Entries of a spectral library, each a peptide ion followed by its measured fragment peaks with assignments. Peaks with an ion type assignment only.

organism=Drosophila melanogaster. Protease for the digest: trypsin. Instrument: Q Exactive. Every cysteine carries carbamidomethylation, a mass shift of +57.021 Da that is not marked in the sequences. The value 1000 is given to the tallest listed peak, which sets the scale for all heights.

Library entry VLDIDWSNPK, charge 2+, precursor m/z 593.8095
pic 84.081 intensité 205 (imm K-NH3)
pic 86.097 intensité 1000 (imm L/I)
pic 87.056 intensité 18 (imm N)
pic 129.102 intensité 250 (y1-H2O)
pic 130.086 intensité 55 (y1-NH3)
pic 147.113 intensité 83 (y1)
pic 159.092 intensité 89 (imm W)
pic 185.165 intensité 826 (a2)
pic 201.123 intensité 363 (LD-CO internal)
pic 213.160 intensité 283 (b2)
pic 226.156 intensité 64 (y2-H2O)
pic 229.118 intensité 191 (LD internal)
pic 244.165 intensité 208 (y2)
pic 302.114 intensité 41 (DW internal)
pic 328.186 intensité 333 (b3)
pic 341.181 intensité 46 (y3-NH3)
pic 344.145 intensité 39 (DID internal)
pic 358.209 intensité 105 (y3)
pic 428.212 intensité 18 (y4-NH3)
pic 445.240 intensité 154 (y4)
pic 502.230 intensité 18 (IDWS internal)
pic 530.224 intensité 22 (DIDW internal)
pic 631.320 intensité 224 (y5)
pic 746.345 intensité 320 (y6)
pic 859.435 intensité 199 (y7)
pic 957.429 intensité 65 (y8-NH3)
pic 958.431 intensité 65 (y8-NH3 iso1)
pic 974.457 intensité 755 (y8)
pic 1087.535 intensité 100 (y9)
Chance of being right: 99%

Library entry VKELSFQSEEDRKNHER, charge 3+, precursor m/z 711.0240
pic 175.119 intensité 228 (y1)
pic 211.143 intensité 78 (b2-NH3)
pic 228.170 intensité 140 (b2)
pic 357.211 intensité 169 (b3)
pic 420.232 intensité 75 (y6++)
pic 470.298 intensité 50 (b4)
pic 677.998 intensité 194 (y16+++)
pic 678.338 intensité 306 (y16+++ iso1)
pic 714.330 intensité 51 (y11++)
pic 787.870 intensité 174 (y12++)
pic 831.383 intensité 370 (y13++)
pic 887.928 intensité 403 (y14++)
pic 943.447 intensité 67 (y15-H2O++)
pic 943.943 intensité 402 (y15-NH3++)
pic 952.445 intensité 747 (y15++)
pic 952.947 intensité 1000 (y15++ iso1)
pic 1083.537 intensité 57 (y8)
Chance of being right: 99%

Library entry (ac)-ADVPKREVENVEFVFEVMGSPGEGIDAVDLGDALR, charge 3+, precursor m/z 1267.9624
pic 277.117 intensité 68 (EF internal)
pic 284.123 intensité 27 (PGE internal)
pic 300.154 intensité 123 (a3)
pic 328.149 intensité 147 (b3)
pic 343.161 intensité 29 (VEN internal)
pic 359.239 intensité 171 (y3)
pic 376.186 intensité 89 (VEF internal)
pic 523.254 intensité 35 (EFVF internal)
pic 531.287 intensité 101 (y5)
pic 569.254 intensité 38 (PGEGID internal)
pic 644.371 intensité 283 (y6)
pic 704.855 intensité 72 (b12++)
pic 740.371 intensité 30 (y15-H2O++)
pic 749.380 intensité 221 (y15++)
pic 759.399 intensité 160 (y7)
pic 769.385 intensité 22 (b13-H2O++)
pic 778.390 intensité 135 (b13++)
pic 792.898 intensité 36 (y16++)
pic 819.417 intensité 33 (b14-NH3++)
pic 827.922 intensité 94 (b14++)
pic 858.468 intensité 72 (y8)
pic 892.447 intensité 33 (b15-H2O++)
pic 901.462 intensité 49 (b15++)
pic 929.503 intensité 231 (y9)
pic 937.505 intensité 46 (b8)
pic 957.474 intensité 29 (b16-NH3++)
pic 965.978 intensité 183 (b16++)
pic 1015.515 intensité 74 (b17++)
pic 1044.530 intensité 197 (y10)
pic 1066.550 intensité 64 (b9)
pic 1144.549 intensité 27 (b20-NH3++)
pic 1157.609 intensité 52 (y11)
pic 1180.594 intensité 47 (b10)
pic 1214.636 intensité 247 (y12)
pic 1251.669 intensité 23 (a11)
pic 1262.627 intensité 23 (b11-NH3)
pic 1279.659 intensité 69 (b11)
pic 1343.676 intensité 47 (y13)
pic 1400.696 intensité 135 (y14)
pic 1408.703 intensité 105 (b12)
pic 1479.748 intensité 33 (y15-H2O)
pic 1480.739 intensité 34 (y15-NH3)
pic 1497.751 intensité 1000 (y15)
pic 1555.774 intensité 83 (b13)
pic 1584.782 intensité 190 (y16)
pic 1623.797 intensité 55 (y17-H2O)
pic 1626.841 intensité 42 (a14)
pic 1641.807 intensité 543 (y17)
pic 1654.841 intensité 118 (b14)
pic 1754.841 intensité 31 (y18-H2O)
pic 1772.845 intensité 340 (y18)
pic 1801.914 intensité 46 (b15)
pic 1871.915 intensité 119 (y19)
pic 1930.955 intensité 73 (b16)
pic 2000.962 intensité 65 (y20)
pic 2148.034 intensité 83 (y21)
pic 2161.072 intensité 44 (b18)
pic 2218.088 intensité 49 (b19)
pic 2287.095 intensité 44 (b20-H2O)
pic 2305.117 intensité 83 (b20)
Chance of being right: 99%

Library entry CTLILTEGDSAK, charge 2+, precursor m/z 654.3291
pic 102.055 intensité 57 (imm E)
pic 129.102 intensité 1000 (y1-H2O)
pic 130.086 intensité 125 (y1-NH3)
pic 133.043 intensité 137 (a1)
pic 147.113 intensité 305 (y1)
pic 200.140 intensité 42 (y2-H2O)
pic 201.124 intensité 48 (y2-NH3)
pic 234.090 intensité 236 (a2)
pic 244.073 intensité 318 (b2-H2O)
pic 262.085 intensité 372 (b2)
pic 357.158 intensité 453 (b3-H2O)
pic 375.169 intensité 490 (b3)
pic 460.260 intensité 46 (a4)
pic 477.232 intensité 168 (y5)
pic 488.253 intensité 133 (b4)
pic 606.275 intensité 147 (y6)
pic 645.825 intensité 44 (prec-NH3++)
pic 702.395 intensité 46 (b6)
pic 707.320 intensité 390 (y7)
pic 802.399 intensité 58 (y8-H2O)
pic 820.406 intensité 764 (y8)
pic 831.435 intensité 223 (b7)
pic 933.490 intensité 457 (y9)
pic 1046.580 intensité 256 (y10)
Chance of being right: 99%